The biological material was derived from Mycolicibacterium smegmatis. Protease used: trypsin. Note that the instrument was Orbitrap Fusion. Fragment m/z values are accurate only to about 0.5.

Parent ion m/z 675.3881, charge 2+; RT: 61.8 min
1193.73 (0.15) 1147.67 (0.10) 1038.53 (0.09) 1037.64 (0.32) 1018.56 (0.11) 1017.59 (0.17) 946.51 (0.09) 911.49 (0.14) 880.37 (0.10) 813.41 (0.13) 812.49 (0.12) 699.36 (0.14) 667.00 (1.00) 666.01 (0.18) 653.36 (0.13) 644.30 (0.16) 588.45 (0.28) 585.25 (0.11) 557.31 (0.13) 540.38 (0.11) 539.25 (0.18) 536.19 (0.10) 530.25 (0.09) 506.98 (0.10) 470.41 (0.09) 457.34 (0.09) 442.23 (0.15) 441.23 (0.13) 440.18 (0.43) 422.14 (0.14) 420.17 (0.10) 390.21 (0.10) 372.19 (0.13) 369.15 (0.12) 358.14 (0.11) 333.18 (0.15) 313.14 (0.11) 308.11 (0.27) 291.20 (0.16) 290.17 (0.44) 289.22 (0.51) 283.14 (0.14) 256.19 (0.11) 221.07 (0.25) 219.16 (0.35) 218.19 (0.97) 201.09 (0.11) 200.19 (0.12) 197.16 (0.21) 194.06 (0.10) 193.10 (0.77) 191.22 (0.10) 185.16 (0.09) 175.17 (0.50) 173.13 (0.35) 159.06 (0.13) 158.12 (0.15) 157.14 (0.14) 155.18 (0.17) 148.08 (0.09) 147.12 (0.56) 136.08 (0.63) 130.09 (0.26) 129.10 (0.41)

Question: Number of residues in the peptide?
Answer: A total of 12 residues.

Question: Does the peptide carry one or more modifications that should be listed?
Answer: No modification to report.

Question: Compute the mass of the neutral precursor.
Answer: The m/z less the proton mass (1.00728), all multiplied by 2, is 1348.762 Da.

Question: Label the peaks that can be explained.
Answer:
175.17  y1 +R
1037.64  y9
1193.73  y11 +GV
313.14  b3 +RGV
557.31  b5 +PF
699.36  b7 +AA
812.49  b8 +L
911.49  b9 +V
157.14  y1-H2O
158.12  y1-NH3
197.16  b2-NH3
539.25  b5-H2O
129.10  a1
588.45  b11++ or y11-H2O++
136.08  Y immonium
1038.53  y9 M+1

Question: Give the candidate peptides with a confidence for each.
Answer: RGVPFAALVTYR
Reliability: 0.99
Could also be: none found

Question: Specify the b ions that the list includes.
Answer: b3, b5, b7, b8 and b9.

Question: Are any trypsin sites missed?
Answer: Uncut after R1; total 1.